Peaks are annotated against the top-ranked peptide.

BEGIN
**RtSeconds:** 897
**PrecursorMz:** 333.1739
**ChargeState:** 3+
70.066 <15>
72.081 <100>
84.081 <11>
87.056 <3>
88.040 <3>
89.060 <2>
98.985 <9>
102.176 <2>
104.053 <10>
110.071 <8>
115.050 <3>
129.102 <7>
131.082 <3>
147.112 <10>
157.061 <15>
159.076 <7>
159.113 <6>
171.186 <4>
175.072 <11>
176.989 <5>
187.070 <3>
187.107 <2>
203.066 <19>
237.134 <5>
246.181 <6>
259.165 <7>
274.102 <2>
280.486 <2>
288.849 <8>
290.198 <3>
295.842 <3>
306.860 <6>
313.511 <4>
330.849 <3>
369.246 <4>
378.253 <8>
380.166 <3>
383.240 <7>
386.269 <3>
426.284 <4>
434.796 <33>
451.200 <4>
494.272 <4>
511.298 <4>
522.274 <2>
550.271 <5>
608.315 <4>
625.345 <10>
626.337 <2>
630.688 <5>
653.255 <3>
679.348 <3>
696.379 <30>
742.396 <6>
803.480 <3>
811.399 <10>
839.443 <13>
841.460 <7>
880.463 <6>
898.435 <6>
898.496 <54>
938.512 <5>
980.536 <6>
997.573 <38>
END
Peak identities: immonium V 72.081, immonium K-NH3 84.081, immonium N 87.056, immonium D 88.040, immonium H 110.071, y1-H2O 129.102, y1 147.112, a2 159.113, b2 187.107, y2 246.181, internal SDA 274.102, internal NQH 380.166, y3 383.240, internal ANQH 451.200, y4-NH3 494.272, y4 511.298, y5-NH3 608.315, y5 625.345, y6-NH3 679.348, y6 696.379, y7 811.399, y8 898.435
Top candidate: VSDANQHVK
Reliability: 99%
Other contenders: n/a
PTMs: none | Monoisotopic mass: 996.4989 Da | Precursor mass error: +1.0 ppm | Matched intensity: 40% | Cleavages seen: 8 of 8 | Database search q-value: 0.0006 | Source protein: Serine/threonine-protein phosphatase 2A 65 kDa regulatory subunit A alpha isoform (PPP2R1A, P30153) | Protein's organism: Homo sapiens | Measured neutral mass: 996.500 Da

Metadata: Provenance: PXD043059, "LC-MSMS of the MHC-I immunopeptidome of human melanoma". Biological source: Homo sapiens. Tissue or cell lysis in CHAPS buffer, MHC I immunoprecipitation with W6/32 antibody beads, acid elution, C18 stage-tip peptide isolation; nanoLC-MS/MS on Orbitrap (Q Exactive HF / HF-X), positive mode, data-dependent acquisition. The sample: extract: MHC class I immunoprecipitated peptides. No protease was used to prepare these peptides.